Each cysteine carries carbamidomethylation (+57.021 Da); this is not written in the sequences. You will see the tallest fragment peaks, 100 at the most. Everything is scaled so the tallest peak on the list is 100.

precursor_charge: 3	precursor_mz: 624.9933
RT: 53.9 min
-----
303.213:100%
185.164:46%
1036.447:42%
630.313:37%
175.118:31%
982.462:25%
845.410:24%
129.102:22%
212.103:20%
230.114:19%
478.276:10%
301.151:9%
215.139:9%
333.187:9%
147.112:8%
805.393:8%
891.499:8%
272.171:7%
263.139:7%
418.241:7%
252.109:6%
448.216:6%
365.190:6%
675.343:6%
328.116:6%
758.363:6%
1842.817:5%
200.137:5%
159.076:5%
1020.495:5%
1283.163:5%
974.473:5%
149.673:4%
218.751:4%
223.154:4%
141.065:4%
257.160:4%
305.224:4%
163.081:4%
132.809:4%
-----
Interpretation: ASAALHNIIHSQPDDKR
Confidence: near certain, 99%
Formula: C79H129N27O26; Calculated mass: 1871.9602 Da; Mass error: -1.1 ppm; Matched intensity: 58%; Cleavages seen: 9 of 16; Protein match: Adenomatous polyposis coli protein (Apc, Q61315); Taxon: Mus musculus; Precursor neutral mass: 1871.958 Da
Peak assignments:
  175.118 y1
  303.213 y2
  418.241 y3
  630.313 y5
  845.410 y7
  982.462 y8
  159.076 b2
  230.114 b3
  301.151 b4
  891.499 b9
  141.065 b2-H2O
  212.103 b3-H2O
  252.109 int(HN)
  328.116 int(PDD)
  365.190 int(LHN)
  478.276 int(LHNI)

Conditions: Organism: Mus musculus. Whole brain lysate pretreated with GDP or GTPγS; anti-Gαo or control IgG crosslinked-bead IP; short SDS-PAGE gel plug, in-gel trypsin digestion; nanoACQUITY UPLC C18, Q Exactive Plus DDA HCD. Protein cleavage by trypsin. Run on Q Exactive Plus, fragmented with HCD.